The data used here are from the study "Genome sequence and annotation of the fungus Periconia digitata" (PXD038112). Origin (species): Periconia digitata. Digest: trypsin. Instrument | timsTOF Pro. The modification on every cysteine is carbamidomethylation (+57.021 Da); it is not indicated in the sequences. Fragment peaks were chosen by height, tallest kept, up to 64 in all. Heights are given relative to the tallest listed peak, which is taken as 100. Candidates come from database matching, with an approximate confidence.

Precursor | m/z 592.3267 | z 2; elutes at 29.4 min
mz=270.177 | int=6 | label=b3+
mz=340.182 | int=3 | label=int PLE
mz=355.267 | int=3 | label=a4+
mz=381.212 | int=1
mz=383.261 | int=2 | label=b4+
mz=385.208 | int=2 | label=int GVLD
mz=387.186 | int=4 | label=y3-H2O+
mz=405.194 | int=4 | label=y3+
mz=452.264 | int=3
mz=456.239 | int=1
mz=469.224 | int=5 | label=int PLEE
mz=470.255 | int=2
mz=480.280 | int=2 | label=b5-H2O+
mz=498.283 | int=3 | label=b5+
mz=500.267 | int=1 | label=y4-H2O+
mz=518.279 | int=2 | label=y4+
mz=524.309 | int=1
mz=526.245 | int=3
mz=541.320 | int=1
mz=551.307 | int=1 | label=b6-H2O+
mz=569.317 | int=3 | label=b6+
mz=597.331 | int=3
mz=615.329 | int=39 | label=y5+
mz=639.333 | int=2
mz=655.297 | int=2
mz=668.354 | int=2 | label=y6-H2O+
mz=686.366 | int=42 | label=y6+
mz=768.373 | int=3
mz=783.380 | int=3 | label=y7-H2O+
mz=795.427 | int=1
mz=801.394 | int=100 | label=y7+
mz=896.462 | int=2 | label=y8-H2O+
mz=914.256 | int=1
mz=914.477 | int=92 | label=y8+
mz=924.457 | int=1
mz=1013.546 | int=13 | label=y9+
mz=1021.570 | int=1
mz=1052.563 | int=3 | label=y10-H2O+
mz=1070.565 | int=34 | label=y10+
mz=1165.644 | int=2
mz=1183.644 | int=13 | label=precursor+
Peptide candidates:
* LGVLDAPLEEK - near certain, 99%
Modifications: none
Calculated mass: 1182.6496 Da
Mass error: -9.1 ppm
Share of listed intensity explained: 93%
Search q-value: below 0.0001
Protein match: NADH dehydrogenase [ubiquinone] iron-sulfur protein 5 (PDIGIT_LOCUS6102, A0A9W4XPW6)
Residues: 87-97
Precursor neutral mass: 1182.639 Da
Order not shown by the fragments: E9-K11